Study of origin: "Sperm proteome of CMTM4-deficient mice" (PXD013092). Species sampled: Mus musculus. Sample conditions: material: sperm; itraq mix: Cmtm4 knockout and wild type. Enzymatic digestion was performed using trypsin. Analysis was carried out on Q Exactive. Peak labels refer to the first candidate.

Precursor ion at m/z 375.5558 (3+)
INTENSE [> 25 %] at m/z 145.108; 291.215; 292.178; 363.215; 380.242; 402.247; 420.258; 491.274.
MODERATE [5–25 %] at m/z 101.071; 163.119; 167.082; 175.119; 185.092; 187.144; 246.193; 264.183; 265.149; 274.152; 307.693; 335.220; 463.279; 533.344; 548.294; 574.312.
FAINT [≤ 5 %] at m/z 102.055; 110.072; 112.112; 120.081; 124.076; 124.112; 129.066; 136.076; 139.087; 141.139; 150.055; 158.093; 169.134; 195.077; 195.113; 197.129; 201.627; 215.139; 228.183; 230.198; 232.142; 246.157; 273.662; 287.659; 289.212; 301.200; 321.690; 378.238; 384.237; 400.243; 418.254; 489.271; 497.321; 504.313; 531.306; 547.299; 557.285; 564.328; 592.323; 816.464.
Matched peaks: 291.215 (y1), 420.258 (y2), 533.344 (y3), 292.178 (b1), 363.215 (b2), 491.274 (b3), 592.323 (b4), 402.247 (y2-H2O), 201.627 (y2-H2O 2+), 816.464 (y6-NH3), 574.312 (b4-H2O), 264.183 (a1), 335.220 (a2), 463.279 (a3), 564.328 (a4), 187.144 (internal-TL-CO), 197.129 (internal-TL-H2O), 215.139 (internal-TL), 101.071 (imm Q), 102.055 (imm E), 120.081 (imm F), 145.108 (cleaved tag)
Shortlist: {"(+144.10)-FAQTLEK(+144.10)": 0.99}
Mods: an iTRAQ 4-plex tag on the N-terminus and an iTRAQ 4-plex tag on K7; Error: -2.2 ppm; Matched intensity: 71%; From protein: Isocitrate dehydrogenase [NADP], mitochondrial (Idh2, P54071); Protein positions: 394-400; Order not shown by the fragments: none